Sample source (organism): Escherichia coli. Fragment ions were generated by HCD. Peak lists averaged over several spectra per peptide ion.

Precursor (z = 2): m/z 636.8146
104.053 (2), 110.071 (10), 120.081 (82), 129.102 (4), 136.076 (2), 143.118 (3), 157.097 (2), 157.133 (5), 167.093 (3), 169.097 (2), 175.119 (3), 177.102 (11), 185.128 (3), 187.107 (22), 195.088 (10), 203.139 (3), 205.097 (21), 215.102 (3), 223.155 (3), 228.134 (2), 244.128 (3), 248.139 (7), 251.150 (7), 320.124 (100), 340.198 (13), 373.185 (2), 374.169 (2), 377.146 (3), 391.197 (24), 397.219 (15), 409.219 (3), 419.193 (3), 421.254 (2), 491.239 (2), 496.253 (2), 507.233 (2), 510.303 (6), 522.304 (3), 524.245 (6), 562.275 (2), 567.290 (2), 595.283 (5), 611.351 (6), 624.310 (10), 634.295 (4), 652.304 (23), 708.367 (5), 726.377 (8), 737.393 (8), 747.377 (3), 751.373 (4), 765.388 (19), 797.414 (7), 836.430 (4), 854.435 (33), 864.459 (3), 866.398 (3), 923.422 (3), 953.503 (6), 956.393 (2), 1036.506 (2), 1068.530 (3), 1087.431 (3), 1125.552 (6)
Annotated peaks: 110.071 is immonium H, 120.081 is immonium F, 129.102 is int. VG-CO, 157.097 is int. VG, 167.093 is int. GH-CO, 177.102 is a(2), 185.128 is y(2)-H2O, 187.107 is int. DV-CO, 195.088 is int. GH, 203.139 is y(2), 205.097 is b(2), 215.102 is int. DV, 223.155 is int. HI-CO, 228.134 is int. VGA, 251.150 is int. HI, 320.124 is b(3), 340.198 is y(3), 391.197 is a(4), 397.219 is y(4), 409.219 is int. TLGH, 419.193 is b(4), 421.254 is int. LGHI, 510.303 is y(5), 611.351 is y(6), 708.367 is y(7)-H2O, 726.377 is y(7), 797.414 is y(8), 836.430 is y(9)-H2O, 854.435 is y(9), 953.503 is y(10), 1068.530 is y(11), 1125.552 is y(12)
Putative peptide: FGDVGADTLGHIA
Chance of being right: 0.99
Chemical formula: C56H85N15O19
Theoretical neutral mass: 1271.6146 Da
Intensity explained: 75%
Organism: Escherichia coli
Order taken from the database: I12-A13